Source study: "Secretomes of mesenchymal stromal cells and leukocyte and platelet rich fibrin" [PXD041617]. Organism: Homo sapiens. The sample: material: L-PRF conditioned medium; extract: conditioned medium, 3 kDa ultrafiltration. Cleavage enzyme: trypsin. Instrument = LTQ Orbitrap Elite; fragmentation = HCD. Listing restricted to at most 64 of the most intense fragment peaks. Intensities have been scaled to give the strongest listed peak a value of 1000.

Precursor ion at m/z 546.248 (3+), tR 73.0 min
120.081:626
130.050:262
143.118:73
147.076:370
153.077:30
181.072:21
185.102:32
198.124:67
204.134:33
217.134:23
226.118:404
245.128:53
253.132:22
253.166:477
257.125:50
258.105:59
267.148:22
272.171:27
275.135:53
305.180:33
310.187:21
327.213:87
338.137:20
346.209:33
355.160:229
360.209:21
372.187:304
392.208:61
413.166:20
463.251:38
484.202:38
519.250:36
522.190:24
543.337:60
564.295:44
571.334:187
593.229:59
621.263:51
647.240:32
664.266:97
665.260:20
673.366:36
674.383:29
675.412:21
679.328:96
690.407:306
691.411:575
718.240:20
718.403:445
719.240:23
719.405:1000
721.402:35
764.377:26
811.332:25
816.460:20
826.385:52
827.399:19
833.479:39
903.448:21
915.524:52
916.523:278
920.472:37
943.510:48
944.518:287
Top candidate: [Carbamyl]-HPDEAAFFDTASTGK
Assignment confidence: favoured
Observed mass: 1635.722 Da
Interpreted peaks:
120.08 → immonium F
153.08 → a1
181.07 → b1
204.13 → y2
305.18 → y3
392.21 → y4
463.25 → y5
522.19 → b4
564.30 → y6
593.23 → b5
664.27 → b6
679.33 → y7
811.33 → b7
826.39 → y8